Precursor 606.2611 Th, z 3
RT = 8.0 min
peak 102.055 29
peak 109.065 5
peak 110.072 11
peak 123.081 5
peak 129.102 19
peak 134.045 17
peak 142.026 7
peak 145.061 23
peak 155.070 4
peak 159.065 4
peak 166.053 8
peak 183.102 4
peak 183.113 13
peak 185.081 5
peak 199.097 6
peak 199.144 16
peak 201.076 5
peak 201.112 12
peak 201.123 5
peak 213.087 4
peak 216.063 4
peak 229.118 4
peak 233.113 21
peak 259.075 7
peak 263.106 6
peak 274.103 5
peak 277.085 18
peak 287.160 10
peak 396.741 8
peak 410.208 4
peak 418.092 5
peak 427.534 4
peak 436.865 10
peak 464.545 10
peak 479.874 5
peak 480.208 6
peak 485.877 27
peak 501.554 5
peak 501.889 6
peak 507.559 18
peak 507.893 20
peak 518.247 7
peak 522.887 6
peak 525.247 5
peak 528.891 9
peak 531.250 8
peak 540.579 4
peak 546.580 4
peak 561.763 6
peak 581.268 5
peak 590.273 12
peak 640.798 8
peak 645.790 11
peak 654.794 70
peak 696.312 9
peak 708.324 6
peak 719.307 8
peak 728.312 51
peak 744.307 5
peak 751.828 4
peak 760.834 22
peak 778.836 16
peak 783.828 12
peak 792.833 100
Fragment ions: y1 +D at 134.045 | y2 +V at 233.113 | b8 2+ at 410.208 | b10 2+ +TD at 518.247 | b11 2+ +S at 561.763 | b12 2+ +G at 590.273 | b13 2+ +E at 654.794 | b14 2+ +M[Oxidation] at 728.312 | b15 2+ +E at 792.833 | b12-H2O 2+ at 581.268 | b13-H2O 2+ at 645.790 | b14-H2O 2+ at 719.307 | b15-H2O 2+ at 783.828 | int(GS) at 145.061 | int(EV-CO) at 201.123 | int(EV) at 229.118 | int(EM[Oxidation]-H2O) at 259.075 | int(SGE) at 274.103 | int(EM[Oxidation]) at 277.085 | E immonium at 102.055 | H immonium at 110.072
Suggested sequence: PPKGSSQHTDSGEM[Oxidation]EVD
Confidence in the match: 99%
Mass error: +1.8 ppm
Share of listed intensity explained: 54%
Bond coverage: 8 of 16
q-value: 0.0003
Protein: Heat shock 70 kDa protein 4L (Hspa4l, P48722)
Position in protein: 822-838
Taxon: Mus musculus
Stretches of unproven order: P1-H8, T9-D10

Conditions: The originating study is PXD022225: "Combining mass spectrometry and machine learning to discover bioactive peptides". Taxon: Mus musculus. Sample conditions: material: brain; strain: C57BL/KS; genotype: Lepr db/+; health: lean control; time: age 15 weeks. Enzyme: none (no digestion step). Fragmentation | HCD.